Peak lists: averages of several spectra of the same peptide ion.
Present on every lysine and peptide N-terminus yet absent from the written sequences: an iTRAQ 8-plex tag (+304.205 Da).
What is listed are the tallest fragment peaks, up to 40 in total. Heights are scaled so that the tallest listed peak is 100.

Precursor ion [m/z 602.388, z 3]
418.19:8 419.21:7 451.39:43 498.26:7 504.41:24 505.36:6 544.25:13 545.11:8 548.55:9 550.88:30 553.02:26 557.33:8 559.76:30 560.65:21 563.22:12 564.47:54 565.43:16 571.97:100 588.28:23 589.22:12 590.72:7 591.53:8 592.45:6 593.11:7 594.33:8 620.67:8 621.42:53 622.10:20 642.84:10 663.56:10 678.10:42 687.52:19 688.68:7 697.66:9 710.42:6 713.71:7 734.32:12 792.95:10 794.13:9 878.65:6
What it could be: {"LVVAPPNFVIK": "99%"}
Elemental formula: C73[13C]14H145N19[15N]2O19; Share of listed intensity explained: 53%; Source protein: Proteasome subunit beta type-2-A (PBD1, O23714); Protein's organism: Arabidopsis thaliana
Annotated peaks: 418.19 = b1; 451.39 = y1; 559.76 = y7(2+); 564.47 = y2; 565.43 = y2+i; 571.97 = b8(2+); 621.42 = b9(2+); 663.56 = y3; 678.10 = b10(2+); 687.52 = b4; 688.68 = b4+i

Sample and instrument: Material from Arabidopsis thaliana was analysed. Fragmentation: CID. MS2 resolution: low (0.5 m/z tolerance).